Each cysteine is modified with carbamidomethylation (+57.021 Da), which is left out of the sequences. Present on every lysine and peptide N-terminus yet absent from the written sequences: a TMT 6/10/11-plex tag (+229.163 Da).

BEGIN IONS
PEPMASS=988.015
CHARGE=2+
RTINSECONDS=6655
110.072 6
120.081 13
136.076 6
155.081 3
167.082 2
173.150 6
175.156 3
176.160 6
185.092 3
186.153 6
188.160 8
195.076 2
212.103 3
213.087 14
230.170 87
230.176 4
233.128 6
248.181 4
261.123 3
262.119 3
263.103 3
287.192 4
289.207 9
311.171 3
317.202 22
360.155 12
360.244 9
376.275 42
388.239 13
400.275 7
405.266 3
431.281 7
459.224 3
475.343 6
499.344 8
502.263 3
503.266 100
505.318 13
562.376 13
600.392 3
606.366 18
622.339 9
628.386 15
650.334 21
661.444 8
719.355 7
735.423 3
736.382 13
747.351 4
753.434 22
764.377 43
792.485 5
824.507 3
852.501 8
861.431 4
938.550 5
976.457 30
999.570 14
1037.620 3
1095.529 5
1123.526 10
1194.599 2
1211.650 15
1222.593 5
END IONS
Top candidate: SADFNPDFVFTEK
Probability: 99%
Close rivals: none close
Monoisotopic mass: 1974.0140 Da
Explained intensity: 77%
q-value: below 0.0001
From protein: Probable ATP-dependent RNA helicase DDX27 (DDX27, Q96GQ7)
Protein's organism: Homo sapiens
Observed mass: 1974.015 Da
What each peak is:
b3: 503.266
intact tag: 230.170
b5: 764.377
y1: 376.275
b7: 976.457
y4: 753.434
b1: 317.202
b4: 650.334
y3: 606.366
y8: 1211.650
internal-PD: 213.087
y6: 999.570
immonium F: 120.081
a5: 736.382
y2: 505.318
b2: 388.239
internal-PDF: 360.155
b8: 1123.526
a4: 622.339
a2: 360.244
a1: 289.207
y5: 852.501
b9: 1222.593
a8: 1095.529
b5-NH3: 747.351
b6: 861.431
internal-NP: 212.103
internal-PDFV: 459.224
y4-H2O: 735.423
internal-PD-CO: 185.092
internal-DF: 263.103
internal-FN: 262.119
a9: 1194.599

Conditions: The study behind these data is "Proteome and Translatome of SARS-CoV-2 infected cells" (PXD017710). Organism(s): Homo sapiens. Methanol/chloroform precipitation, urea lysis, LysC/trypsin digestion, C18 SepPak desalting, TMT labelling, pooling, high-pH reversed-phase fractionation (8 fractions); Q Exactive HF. Sample details: run type: fraction series; material: cells; fraction: 4. Protease for the digest: trypsin. Which instrument and fragmentation? Q Exactive HF and HCD.